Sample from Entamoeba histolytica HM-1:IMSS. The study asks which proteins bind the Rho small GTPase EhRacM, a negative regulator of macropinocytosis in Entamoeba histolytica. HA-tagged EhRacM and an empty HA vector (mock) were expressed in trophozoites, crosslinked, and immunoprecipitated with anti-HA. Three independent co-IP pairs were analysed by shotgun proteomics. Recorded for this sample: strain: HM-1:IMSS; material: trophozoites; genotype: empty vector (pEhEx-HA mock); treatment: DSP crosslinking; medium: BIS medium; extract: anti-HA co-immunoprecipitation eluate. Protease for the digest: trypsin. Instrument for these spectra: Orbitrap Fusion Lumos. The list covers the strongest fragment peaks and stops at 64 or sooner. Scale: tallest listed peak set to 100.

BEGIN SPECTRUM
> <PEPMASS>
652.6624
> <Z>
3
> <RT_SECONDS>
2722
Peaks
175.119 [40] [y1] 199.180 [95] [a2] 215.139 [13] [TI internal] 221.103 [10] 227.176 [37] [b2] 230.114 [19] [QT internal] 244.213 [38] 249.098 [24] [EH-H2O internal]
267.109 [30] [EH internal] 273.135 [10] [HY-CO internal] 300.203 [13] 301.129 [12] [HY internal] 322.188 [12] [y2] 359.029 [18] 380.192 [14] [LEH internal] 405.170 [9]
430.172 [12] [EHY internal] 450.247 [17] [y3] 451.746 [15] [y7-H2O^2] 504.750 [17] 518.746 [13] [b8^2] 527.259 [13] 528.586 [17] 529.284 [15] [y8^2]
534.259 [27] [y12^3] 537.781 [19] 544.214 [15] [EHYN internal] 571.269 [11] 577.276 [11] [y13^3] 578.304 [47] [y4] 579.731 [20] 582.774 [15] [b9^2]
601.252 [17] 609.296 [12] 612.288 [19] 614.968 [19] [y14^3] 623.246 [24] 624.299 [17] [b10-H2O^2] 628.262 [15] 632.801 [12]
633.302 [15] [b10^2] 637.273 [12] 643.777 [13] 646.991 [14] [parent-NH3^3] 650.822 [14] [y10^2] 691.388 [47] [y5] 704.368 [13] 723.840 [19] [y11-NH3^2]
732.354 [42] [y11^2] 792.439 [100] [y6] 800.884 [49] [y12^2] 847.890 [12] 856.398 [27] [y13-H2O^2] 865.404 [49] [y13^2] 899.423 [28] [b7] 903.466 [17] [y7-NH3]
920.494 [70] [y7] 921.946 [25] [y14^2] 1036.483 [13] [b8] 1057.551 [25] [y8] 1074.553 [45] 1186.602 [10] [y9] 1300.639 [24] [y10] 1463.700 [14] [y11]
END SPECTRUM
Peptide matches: {"ILEHYNEHQTIQQFR": "99%"}
Modified residues: none; Molecular formula: C87H130N26O26; Precursor error: +0.2 ppm; Explained intensity: 75%; Backbone bonds with an ion: 14 of 14; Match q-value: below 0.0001; Protein match: Calcium-regulated actin-bundling protein C-terminal domain-containing protein (EHI_010570, C4LYU4); Species: Entamoeba histolytica